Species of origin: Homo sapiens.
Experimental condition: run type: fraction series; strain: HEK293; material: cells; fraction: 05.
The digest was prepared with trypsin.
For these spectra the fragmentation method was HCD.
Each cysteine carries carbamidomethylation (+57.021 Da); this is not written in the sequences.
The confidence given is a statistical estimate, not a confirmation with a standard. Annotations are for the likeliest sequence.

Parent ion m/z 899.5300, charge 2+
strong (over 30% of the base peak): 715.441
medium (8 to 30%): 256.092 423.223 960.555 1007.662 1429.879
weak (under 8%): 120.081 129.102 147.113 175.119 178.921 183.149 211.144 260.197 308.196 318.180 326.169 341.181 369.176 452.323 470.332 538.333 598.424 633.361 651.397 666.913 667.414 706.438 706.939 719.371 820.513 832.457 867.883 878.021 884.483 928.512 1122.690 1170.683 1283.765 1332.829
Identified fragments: 147.11 = y1, 260.20 = y2, 470.33 = y4, 598.42 = y5, 1007.66 = y9, 1122.69 = y10, 1332.83 = y12, 666.91 = y12²⁺, 1429.88 = y13, 715.44 = y13²⁺, 820.51 = y15²⁺, 256.09 = b2, 369.18 = b3, 129.10 = y1-H2O, 452.32 = y4-H2O, 706.44 = y13-H2O²⁺, 341.18 = a3, 183.15 = internal-PL-CO, 211.14 = internal-PL, 308.20 = internal-PLP, 326.17 = internal-PLD, 423.22 = internal-PPLD, 538.33 = internal-PQAIK, 633.36 = internal-PLPPLD, 667.41 = y12²⁺+i, 706.94 = y13-H2O²⁺+i
Candidates:
1. (carb)-DPLPPLDPQAIKPILK: near certain, 99%
Modifications: carbamylation on the N-terminus
Chemical formula: C84H140N20O23
Calculated mass: 1797.0400 Da
Precursor mass error: +3.0 ppm
Matched intensity: 86%
Bonds covered: 10 of 15
Source protein: Stalled ribosome sensor GCN1 (GCN1, Q92616)
Protein's organism: Homo sapiens
Neutral mass: 1797.045 Da
Stretches of unproven order: P5-L6, P8-I11, P13-I14